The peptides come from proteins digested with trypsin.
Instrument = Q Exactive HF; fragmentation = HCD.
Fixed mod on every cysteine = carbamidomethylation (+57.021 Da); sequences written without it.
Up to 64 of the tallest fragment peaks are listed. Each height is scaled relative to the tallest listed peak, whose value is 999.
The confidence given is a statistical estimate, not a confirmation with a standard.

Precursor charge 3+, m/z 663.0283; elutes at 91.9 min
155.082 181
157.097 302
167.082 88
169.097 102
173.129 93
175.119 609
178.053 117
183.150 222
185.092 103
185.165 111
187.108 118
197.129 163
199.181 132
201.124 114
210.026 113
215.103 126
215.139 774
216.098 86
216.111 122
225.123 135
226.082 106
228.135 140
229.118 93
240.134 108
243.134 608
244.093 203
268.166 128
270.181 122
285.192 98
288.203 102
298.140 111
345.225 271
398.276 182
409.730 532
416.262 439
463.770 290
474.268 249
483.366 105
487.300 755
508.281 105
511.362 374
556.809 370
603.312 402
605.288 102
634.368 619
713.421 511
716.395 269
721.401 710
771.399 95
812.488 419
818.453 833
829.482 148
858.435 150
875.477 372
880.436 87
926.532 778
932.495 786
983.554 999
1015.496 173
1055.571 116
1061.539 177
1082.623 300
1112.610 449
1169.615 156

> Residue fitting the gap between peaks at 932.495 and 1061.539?
The spacing comes out at 129.044. That corresponds to glutamate (E), residue mass 129.043.

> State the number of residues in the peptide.
20 residues.

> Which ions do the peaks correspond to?
- y1 +R, 175.119
- y2 +I, 288.203
- y3 +G, 345.225
- y4 +A, 416.262
- y5 +A, 487.300
- y6 +F, 634.368
- y7 +S, 721.401
- y8 +P, 818.453
- y8^2+, 409.730
- y9 +G, 875.477
- y10 +G, 932.495
- y11 +E, 1061.539
- b3 +KGV, 285.192
- b4 +L, 398.276
- b5 +I, 511.362
- b7 +SD, 713.421
- b8 +V, 812.488
- b9 +N, 926.532
- b9^2+, 463.770
- b10 +E, 1055.571
- b12 +GG, 1169.615
- b2-NH3, 169.097
- b3-NH3, 268.166
- a5, 483.366
- GP internal, 155.082
- GV internal, 157.097
- PS-H2O internal, 167.082
- IS-CO internal, 173.129
- PS internal, 185.092
- DV-CO internal, 187.108
- IS internal, 201.124
- DV internal, 215.103
- NE-CO internal, 216.098
- NE-H2O internal, 226.082
- NE internal, 244.093
- GVL internal, 270.181

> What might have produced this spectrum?
KGVLISDVNEGGPSFAAGIR (very strong, 99%)